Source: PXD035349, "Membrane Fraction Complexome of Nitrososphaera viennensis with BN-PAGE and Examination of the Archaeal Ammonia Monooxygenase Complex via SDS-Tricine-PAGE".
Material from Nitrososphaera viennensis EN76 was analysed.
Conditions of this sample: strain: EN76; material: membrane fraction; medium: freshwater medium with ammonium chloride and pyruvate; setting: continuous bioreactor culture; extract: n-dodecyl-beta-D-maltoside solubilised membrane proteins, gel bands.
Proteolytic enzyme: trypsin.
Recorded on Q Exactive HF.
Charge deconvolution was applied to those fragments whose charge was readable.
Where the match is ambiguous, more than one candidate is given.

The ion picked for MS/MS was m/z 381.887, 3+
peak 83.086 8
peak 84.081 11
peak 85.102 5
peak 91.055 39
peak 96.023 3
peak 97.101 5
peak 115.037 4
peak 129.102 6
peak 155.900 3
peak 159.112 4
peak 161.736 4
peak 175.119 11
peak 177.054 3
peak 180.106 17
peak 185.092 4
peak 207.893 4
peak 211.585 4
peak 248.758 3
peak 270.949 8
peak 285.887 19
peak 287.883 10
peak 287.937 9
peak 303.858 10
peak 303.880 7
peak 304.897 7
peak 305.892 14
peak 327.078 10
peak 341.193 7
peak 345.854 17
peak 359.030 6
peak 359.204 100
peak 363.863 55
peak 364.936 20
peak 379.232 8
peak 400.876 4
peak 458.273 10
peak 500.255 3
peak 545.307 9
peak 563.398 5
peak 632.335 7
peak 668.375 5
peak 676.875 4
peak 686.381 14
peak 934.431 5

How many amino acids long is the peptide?
It contains 11 residues.

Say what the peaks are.
y1 +R (175.119) | y3 +PS (359.204) | y3++ (180.106) | y4 +V (458.273) | y5 +S (545.307) | y6 +S (632.335) | b2++ +KK (129.102) | b7 (686.381) | y3-H2O (341.193) | b7-H2O (668.375) | imm. K-NH3 (84.081)

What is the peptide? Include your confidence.
1) KKAPSSSVPSR: secure

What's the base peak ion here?
m/z 359.204 is labelled y3, which refers to the last 3 residues (PSR), charge 1+.